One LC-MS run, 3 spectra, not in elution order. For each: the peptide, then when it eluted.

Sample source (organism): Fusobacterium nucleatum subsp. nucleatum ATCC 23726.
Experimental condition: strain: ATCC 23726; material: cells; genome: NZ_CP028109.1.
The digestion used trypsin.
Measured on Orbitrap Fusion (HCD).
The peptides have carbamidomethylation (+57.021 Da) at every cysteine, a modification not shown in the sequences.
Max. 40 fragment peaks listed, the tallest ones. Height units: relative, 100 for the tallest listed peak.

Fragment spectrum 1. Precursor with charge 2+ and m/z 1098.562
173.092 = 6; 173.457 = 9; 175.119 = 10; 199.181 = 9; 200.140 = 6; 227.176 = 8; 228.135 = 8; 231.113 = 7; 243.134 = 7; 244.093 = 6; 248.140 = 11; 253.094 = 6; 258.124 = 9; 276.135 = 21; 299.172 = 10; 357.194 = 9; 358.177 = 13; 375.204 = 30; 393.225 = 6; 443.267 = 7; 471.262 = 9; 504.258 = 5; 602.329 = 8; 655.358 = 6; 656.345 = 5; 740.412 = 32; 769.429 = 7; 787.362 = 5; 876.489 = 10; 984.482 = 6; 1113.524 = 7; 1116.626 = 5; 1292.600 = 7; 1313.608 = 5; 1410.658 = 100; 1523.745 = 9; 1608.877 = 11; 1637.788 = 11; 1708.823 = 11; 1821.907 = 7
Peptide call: QFVIANIPAEEEDYAIAFR
P(correct): 90%
Interpreted peaks:
y1+: 175.12
y3+: 393.23
y6+: 740.41
y8+: 984.48
y9+: 1113.52
y11+: 1313.61
y12+: 1410.66
y13+: 1523.75
y14+: 1637.79
y15+: 1708.82
y16+: 1821.91
b2+: 276.14
b3+: 375.20
b2-H2O+: 258.12
b3-H2O+: 357.19
b3-NH3+: 358.18
b4-NH3+: 471.26
b6-H2O+: 655.36
b6-NH3+: 656.35
b7-NH3+: 769.43
a2+: 248.14
internal NI-CO: 200.14
internal NI: 228.14
internal IAN: 299.17
Recorded at 113.1 min

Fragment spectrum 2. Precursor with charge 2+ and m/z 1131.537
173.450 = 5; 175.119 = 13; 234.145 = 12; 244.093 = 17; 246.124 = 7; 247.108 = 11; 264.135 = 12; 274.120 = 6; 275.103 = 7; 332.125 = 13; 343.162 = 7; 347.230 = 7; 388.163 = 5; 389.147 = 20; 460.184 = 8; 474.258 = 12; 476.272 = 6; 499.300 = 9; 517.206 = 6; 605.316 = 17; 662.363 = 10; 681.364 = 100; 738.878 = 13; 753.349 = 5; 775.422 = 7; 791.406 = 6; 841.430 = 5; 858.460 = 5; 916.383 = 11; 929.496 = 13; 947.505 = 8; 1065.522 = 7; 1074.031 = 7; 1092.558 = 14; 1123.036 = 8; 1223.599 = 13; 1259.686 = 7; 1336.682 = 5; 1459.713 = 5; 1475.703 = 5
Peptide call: DQVEQWN[Deamidated]SVLDREYPNLR
P(correct): 98%
Interpreted peaks:
y1+: 175.12
y4+: 499.30
y5+: 662.36
y6+: 791.41
y7+: 947.51
y11++: 681.36
y12++: 738.88
y17++: 1074.03
b2+: 244.09
b3+: 343.16
y7-H2O+: 929.50
y12-NH3+: 1459.71
y17-NH3++: 1065.52
precursor-NH3++: 1123.04
internal WN[Deamidated]S: 389.15
internal QWN[Deamidated]S: 517.21
Recorded at 86.3 min

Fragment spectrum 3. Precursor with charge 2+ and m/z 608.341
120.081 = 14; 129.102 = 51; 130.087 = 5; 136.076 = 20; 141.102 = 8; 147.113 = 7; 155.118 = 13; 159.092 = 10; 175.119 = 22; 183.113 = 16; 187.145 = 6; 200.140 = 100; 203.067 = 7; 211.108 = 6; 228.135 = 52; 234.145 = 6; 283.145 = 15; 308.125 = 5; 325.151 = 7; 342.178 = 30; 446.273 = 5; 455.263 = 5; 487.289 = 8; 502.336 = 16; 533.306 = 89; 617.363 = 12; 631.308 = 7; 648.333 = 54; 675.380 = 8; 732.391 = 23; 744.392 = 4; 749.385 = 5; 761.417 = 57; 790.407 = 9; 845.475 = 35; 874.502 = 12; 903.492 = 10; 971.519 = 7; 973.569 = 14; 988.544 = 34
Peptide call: NINILN[Deamidated]SGTIR
P(correct): 99%
Interpreted peaks:
y1+: 175.12
y4+: 446.27
y5+: 533.31
y6+: 648.33
y7+: 761.42
y8+: 874.50
y9+: 988.54
b2+: 228.14
b3+: 342.18
b4+: 455.26
y6-NH3+: 631.31
y7-NH3+: 744.39
y9-NH3+: 971.52
b2-NH3+: 211.11
b3-NH3+: 325.15
a2+: 200.14
internal N[Deamidated]S: 203.07
Recorded at 73.0 min